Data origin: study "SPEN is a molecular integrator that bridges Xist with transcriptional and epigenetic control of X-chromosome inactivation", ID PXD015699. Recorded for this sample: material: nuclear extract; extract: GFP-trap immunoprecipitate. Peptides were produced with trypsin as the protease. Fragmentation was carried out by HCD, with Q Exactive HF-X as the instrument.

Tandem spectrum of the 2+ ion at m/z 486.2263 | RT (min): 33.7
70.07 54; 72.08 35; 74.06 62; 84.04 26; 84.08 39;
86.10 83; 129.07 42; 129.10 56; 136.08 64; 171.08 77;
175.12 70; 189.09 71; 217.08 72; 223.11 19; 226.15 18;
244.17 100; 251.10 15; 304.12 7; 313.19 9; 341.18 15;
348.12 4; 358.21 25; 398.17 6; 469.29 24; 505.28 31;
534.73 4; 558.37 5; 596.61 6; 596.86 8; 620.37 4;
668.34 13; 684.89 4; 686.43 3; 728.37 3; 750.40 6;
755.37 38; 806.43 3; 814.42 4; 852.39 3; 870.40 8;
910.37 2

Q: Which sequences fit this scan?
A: TDSYFNPK
Estimated probability: 0.99

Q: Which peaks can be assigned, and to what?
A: imm P at 70.07; a1 at 74.06; imm K-NH3 at 84.08; y1-H2O at 129.10; imm Y at 136.08; a2 at 189.09; b2 at 217.08; int(SY-CO) at 223.11; y2-H2O at 226.15; y2 at 244.17; int(SY) at 251.10; b3 at 304.12; y3-NH3 at 341.18; y3 at 358.21; int(SYF) at 398.17; y4 at 505.28; y5 at 668.34; y6 at 755.37; y7-H2O at 852.39; y7 at 870.40

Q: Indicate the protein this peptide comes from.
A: tRNA (guanine(27)-N(2))-dimethyltransferase (Trmt1l, A2RSY6), residues 245 to 252.

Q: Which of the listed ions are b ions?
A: b2 and b3.

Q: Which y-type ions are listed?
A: y2, y3, y4, y5, y6 and y7.

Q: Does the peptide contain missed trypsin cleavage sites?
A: No site was missed.